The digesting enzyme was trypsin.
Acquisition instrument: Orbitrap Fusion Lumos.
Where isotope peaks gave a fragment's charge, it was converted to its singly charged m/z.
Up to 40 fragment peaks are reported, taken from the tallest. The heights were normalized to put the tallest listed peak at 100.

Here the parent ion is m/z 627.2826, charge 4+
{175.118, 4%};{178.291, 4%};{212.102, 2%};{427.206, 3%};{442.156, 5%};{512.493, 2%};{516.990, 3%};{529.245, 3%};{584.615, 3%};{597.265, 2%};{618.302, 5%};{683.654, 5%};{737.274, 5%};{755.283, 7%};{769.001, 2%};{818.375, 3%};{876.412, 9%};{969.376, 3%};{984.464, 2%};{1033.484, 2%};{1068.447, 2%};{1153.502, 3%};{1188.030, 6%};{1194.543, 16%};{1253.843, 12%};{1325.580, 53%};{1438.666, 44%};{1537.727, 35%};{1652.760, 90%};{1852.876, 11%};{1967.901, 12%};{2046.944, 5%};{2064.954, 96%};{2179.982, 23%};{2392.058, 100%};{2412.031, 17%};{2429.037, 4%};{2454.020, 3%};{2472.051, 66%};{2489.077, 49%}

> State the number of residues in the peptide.
21 amino acid residues.

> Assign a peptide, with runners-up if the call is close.
NPDDPDTVDVIMHMLDRDHDR
Conf.: near certain

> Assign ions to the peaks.
y1 175.118
b2 212.102
y3 427.206
b4 442.156
y8²⁺ 529.245
y14³⁺ 584.615
y15³⁺ 618.302
b7-H2O 737.274
b7 755.283
y13-NH3²⁺ 818.375
y14²⁺ 876.412
b9 969.376
y16²⁺ 984.464
b10 1068.447
y20-NH3²⁺ 1188.030
y9 1194.543
y10 1325.580
y11 1438.666
y12 1537.727
y13 1652.760
y15 1852.876
y16 1967.901
y17-H2O 2046.944
y17 2064.954
y18 2179.982
y20 2392.058

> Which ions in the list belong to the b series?
b2, b4, b7, b9 and b10.